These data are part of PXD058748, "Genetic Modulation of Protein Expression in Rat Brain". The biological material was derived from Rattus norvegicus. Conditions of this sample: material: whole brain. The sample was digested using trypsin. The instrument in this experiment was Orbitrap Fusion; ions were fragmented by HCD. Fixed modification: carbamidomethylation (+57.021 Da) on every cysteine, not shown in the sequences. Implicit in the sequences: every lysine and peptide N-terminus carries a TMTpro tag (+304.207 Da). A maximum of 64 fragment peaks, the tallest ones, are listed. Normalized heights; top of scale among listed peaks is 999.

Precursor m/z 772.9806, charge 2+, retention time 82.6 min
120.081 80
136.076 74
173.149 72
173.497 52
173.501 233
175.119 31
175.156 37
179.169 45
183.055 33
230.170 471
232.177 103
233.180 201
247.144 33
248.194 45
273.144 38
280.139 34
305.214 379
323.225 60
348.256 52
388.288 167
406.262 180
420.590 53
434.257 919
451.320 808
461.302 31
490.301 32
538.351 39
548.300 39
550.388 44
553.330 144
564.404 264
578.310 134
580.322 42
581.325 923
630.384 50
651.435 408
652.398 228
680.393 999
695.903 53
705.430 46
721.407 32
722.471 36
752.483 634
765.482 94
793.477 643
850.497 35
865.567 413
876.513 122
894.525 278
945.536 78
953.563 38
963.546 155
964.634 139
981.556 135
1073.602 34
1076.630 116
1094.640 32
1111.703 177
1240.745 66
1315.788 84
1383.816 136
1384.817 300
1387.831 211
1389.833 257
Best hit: EFVITSLK
Assignment confidence: confident
Mods: only the fixed ones
Calculated mass: 1543.9471 Da
Mass error: -0.3 ppm
Share of listed intensity explained: 70%
Backbone bonds with an ion: 7 of 7
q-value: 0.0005
Source protein: Endoplasmic reticulum transmembrane helix translocase (Atp13a1, A6KAB6)
Residues: 840-847
Organism: Rattus norvegicus
Measured neutral mass: 1543.947 Da
Order not fixed by the main ion series: none
Assigned peaks: 680.393 [b3]; 581.325 [b2]; 434.257 [b1]; 451.320 [y1]; 793.477 [b4]; 752.483 [y4]; 865.567 [y5]; 651.435 [y3]; 305.214 [tag ion]; 894.525 [b5]; 564.404 [y2]; 652.398 [a3]; 406.262 [a1]; 1111.703 [y7]; 963.546 [b6-H2O]; 553.330 [a2]; 964.634 [y6]; 981.556 [b6]; 876.513 [b5-H2O]; 1076.630 [b7-H2O]; 765.482 [a4]; 120.081 [F immonium]; 953.563 [a6]; 247.144 [FV internal]; 1094.640 [b7]